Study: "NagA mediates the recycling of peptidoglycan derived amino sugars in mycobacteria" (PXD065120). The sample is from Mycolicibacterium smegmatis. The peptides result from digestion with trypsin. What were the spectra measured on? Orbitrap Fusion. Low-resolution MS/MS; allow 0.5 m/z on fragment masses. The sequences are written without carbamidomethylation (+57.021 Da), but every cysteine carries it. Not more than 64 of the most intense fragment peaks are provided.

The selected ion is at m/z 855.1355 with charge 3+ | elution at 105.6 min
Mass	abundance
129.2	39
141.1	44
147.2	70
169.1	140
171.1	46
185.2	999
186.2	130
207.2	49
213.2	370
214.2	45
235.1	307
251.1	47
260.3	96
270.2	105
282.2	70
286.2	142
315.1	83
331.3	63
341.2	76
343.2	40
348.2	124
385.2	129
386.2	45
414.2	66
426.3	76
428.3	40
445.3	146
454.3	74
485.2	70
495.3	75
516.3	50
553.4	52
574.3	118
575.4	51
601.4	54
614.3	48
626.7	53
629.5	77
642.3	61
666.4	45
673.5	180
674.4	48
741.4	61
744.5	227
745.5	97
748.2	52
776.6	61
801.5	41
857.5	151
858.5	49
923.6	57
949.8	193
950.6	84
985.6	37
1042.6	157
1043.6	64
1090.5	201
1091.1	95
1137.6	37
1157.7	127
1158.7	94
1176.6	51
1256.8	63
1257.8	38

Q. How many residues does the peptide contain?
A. The peptide has 25 residues.

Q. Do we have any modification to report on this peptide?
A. Nope.

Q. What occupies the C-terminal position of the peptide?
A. Lysine [K].

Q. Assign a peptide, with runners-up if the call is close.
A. VLGDPALPHLFFVDGGALAVENALK
Match confidence: very high

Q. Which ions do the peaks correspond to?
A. 185.2 [a2] | 213.2 [b2] | 744.5 [y7] | 1090.5 [y21^2] | 949.8 [y18^2] | 673.5 [y6] | 1042.6 [y11] | 857.5 [y8] | 445.3 [y4] | 385.2 [b4] | 1157.7 [y12] | 574.3 [y5] | 270.2 [b3] | 260.3 [y2] | 1158.7 [y12 iso1] | 454.3 [a5] | 147.2 [y1] | 1043.6 [y11 iso1] | 331.3 [y3] | 1256.8 [y13] | 553.4 [b6] | 575.4 [y5 iso1] | 858.5 [y8 iso1] | 674.4 [y6 iso1] | 386.2 [b4 iso1] | 666.4 [b7] | 428.3 [y4-NH3] | 129.2 [y1-H2O] | 1257.8 [y13 iso1] | 985.6 [y10]

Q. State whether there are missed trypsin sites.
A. No, none.

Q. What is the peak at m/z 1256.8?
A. m/z: 1256.8 | Ion: y13 | Description: the last 13 residues (VDGGALAVENALK), charge 1+

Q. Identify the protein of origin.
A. L-lysine-epsilon aminotransferase (lat, I7FH82), residues 119 to 143.